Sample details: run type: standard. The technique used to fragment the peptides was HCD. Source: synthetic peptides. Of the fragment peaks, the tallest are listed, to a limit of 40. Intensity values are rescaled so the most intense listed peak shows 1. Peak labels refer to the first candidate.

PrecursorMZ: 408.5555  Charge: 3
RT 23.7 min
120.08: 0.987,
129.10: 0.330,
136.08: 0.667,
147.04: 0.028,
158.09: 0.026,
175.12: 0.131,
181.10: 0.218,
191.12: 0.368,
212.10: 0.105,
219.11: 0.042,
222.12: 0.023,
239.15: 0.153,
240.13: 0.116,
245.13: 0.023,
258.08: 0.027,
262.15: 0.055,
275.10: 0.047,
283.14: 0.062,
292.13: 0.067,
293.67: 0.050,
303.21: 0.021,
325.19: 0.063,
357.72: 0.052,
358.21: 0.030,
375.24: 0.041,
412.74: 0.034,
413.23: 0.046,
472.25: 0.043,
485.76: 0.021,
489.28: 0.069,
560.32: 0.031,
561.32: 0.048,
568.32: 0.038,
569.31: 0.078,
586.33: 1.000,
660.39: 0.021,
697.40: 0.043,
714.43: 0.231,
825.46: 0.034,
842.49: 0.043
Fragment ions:
ion	m/z
immonium F	120.08
immonium Y	136.08
y1-17	158.09
y1	175.12
a2	191.12
internal-PN	212.10
b2	219.11
y2-17	245.13
y2	262.15
internal-YQ	292.13
y5^2+	293.67
internal-PNL	325.19
y6^2+	357.72
y3	375.24
y7-18^2+	412.74
y7-17^2+	413.23
y4-17	472.25
y4	489.28
y5-18	568.32
y5-17	569.31
y5	586.33
y6-17	697.40
y6	714.43
y7-17	825.46
y7	842.49
What it could be: {"AFYQKPNLSR": 0.99}
Mods: none
Formula: C56H86N16O15
Theoretical neutral mass: 1222.6459 Da
Intensity explained: 79%
Bonds covered: 8 of 9
Residues whose order the peaks leave open: A1-F2